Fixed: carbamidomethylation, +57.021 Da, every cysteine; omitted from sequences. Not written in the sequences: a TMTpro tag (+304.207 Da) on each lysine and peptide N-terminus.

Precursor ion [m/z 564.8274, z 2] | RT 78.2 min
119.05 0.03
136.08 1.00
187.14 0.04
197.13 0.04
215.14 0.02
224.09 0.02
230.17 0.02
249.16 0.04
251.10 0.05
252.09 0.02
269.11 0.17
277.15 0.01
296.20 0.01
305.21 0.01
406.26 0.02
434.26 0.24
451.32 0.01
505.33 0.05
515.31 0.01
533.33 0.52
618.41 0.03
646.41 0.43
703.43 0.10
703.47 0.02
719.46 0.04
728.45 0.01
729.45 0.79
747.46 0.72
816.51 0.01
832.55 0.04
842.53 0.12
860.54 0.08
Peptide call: EVITIYS
Estimated probability: 98%
Mods: only the fixed ones; Elemental formula: C46[13C]7H86N8[15N]2O16; Calculated mass: 1127.6399 Da; Precursor error: +0.3 ppm; Explained intensity: 94%; Bonds covered: 5 of 6; Precursor neutral mass: 1127.640 Da; Residues the ladder does not order: Y6-S7
Explained peaks:
136.08 immonium Y
187.14 int IT-CO
197.13 int IT-H2O
215.14 int IT
249.16 int IY-CO
251.10 y2-H2O
269.11 y2
277.15 int IY
305.21 intact tag
406.26 a1
434.26 b1
505.33 a2
515.31 b2-H2O
533.33 b2
618.41 a3
646.41 b3
719.46 a4
729.45 b4-H2O
747.46 b4
832.55 a5
842.53 b5-H2O
860.54 b5

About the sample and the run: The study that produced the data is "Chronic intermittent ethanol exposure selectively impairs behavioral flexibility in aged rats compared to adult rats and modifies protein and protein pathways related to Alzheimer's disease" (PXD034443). The sample was obtained from Rattus norvegicus. Experimental condition: material: hippocampus; time: young adult (8 weeks old at start); tmt mix: ethanol gavage and water gavage rats; fraction: 22. Protein digestion was performed with trypsin. Source instrument: Q Exactive HF.